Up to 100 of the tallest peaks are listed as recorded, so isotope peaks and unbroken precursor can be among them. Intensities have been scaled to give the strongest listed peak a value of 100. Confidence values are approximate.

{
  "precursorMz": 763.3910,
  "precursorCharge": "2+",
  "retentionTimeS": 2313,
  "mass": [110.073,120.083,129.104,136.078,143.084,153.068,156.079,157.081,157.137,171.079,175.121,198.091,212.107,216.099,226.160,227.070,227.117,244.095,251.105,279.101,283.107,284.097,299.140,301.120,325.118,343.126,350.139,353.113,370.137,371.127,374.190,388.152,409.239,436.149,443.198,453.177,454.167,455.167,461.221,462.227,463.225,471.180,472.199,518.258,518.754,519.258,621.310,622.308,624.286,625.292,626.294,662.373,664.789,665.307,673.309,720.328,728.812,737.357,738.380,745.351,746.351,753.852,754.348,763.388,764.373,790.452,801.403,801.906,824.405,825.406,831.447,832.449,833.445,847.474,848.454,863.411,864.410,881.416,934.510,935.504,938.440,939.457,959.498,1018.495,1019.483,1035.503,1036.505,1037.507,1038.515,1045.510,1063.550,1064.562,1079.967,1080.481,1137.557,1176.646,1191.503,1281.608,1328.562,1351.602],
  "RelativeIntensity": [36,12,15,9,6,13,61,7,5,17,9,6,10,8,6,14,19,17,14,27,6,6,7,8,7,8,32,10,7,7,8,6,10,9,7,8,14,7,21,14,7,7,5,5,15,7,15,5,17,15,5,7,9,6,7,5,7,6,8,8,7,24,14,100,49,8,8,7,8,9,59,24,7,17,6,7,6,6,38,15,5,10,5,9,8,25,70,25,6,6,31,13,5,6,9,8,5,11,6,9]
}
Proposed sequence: DYALESGGASVISTR (99%)
PTMs: none
Elemental formula: C64H104N18O25
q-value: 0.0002
Neutral mass: 1524.767 Da
Peak labels: 175.121 is y1+ | 790.452 is y8+ | 847.474 is y9+ | 934.510 is y10+ | 1063.550 is y11+ | 1176.646 is y12+ | 279.101 is b2+ | 350.139 is b3+ | 251.105 is a2+ | 763.388 is parent++ | 136.078 is imm. Y | 1064.562 is y11+ 13C

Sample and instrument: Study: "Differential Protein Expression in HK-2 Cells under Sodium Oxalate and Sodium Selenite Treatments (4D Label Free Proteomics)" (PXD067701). Species: Homo sapiens. Sample details: strain: HK-2; material: cells; treatment: sodium oxalate. The peptides come from proteins digested with trypsin. Instrument: Q Exactive; fragmentation: HCD.